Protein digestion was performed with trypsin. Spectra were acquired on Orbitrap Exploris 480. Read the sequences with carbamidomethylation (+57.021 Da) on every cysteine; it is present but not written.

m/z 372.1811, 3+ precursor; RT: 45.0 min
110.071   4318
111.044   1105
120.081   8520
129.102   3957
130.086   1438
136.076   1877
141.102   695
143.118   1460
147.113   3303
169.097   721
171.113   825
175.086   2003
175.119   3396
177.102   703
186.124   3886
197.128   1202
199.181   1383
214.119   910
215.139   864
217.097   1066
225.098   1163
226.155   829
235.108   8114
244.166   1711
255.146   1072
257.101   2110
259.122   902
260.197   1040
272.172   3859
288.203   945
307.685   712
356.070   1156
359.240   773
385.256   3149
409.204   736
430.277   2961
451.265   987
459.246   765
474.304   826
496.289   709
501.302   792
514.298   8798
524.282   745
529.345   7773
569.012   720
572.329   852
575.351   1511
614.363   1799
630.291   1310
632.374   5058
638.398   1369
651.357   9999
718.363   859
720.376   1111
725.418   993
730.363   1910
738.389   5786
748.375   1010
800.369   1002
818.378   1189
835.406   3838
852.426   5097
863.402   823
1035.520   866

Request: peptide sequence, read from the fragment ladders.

The precursor at m/z 372.1811, charge 3+, has a neutral mass of 1113.521 Da.

y-ion series, C-terminus onward, starting at 19.018 (water plus a proton):
y1 175.119: +156.101 = R
y2 272.172: +97.053 = P
y3 385.256: +113.084 = L/I
y4 514.298: +129.042 = E
y5 651.357: +137.059 = H
y6 738.389: +87.032 = S
y7 852.426: +114.037 = N
MH+ minus the last y ion: 262.10 = possibly D + F (order not shown)

Partial sequence: {262.10}NSHELPR. L stands for leucine or isoleucine, which have the same mass.

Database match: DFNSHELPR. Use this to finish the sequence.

262.10 = DF (calculated 262.095)
Its calculated mass is 1113.520 Da, and the precursor gives 1113.521.

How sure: very high, 99%
What each peak is: 651.357 (y5); 514.298 (y4); 120.081 (imm F); 235.108 (a2); 738.389 (y6); 852.426 (y7); 110.071 (imm H); 272.172 (y2); 835.406 (y7-NH3); 175.119 (y1); 385.256 (y3); 225.098 (int SH); 720.376 (y6-H2O); 255.146 (y2-NH3); 496.289 (y4-H2O)